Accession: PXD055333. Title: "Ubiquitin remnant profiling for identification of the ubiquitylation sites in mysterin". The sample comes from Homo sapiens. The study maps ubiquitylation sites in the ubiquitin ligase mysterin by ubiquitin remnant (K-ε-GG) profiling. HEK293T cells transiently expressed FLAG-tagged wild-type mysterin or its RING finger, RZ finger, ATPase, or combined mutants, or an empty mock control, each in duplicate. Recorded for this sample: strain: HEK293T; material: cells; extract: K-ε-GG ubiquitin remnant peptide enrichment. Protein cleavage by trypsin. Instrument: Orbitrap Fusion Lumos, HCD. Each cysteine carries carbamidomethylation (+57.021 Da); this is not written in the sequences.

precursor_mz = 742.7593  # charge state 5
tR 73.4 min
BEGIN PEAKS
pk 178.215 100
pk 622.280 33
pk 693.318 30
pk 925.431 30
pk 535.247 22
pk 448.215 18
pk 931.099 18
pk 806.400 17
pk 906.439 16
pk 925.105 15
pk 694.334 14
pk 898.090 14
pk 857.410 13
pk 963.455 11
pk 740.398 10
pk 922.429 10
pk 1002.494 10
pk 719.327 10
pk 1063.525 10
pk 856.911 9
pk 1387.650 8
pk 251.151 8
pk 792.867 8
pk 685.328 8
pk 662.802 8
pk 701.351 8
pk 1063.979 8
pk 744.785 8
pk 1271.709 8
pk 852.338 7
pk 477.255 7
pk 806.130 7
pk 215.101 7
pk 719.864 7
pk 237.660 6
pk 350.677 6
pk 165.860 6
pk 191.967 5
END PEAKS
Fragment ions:
m/z 251.151: b2
m/z 448.215: y4
m/z 535.247: y5
m/z 622.280: y6
m/z 662.802: b10²⁺
m/z 693.318: y7
m/z 792.867: b12²⁺
m/z 806.400: y8
m/z 856.911: b13²⁺
m/z 857.410: b13²⁺+i
m/z 906.439: b14²⁺
m/z 931.099: b22³⁺
m/z 1387.650: b22-NH3²⁺
Proposed peptides:
* LHSFESHK[+114.0429]DEIFQVQWSPHNETILASSGTDR [0.90]
Formula: C162H241N47O54
Explained intensity: 39%
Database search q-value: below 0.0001
Protein: Histone-binding protein RBBP4 (RBBP4, Q09028)
Position in protein: 310-340
Species: Homo sapiens
Order not fixed by the main ion series: L1-H2, S3-E10, I11-F12, Q15-T22, G28-R31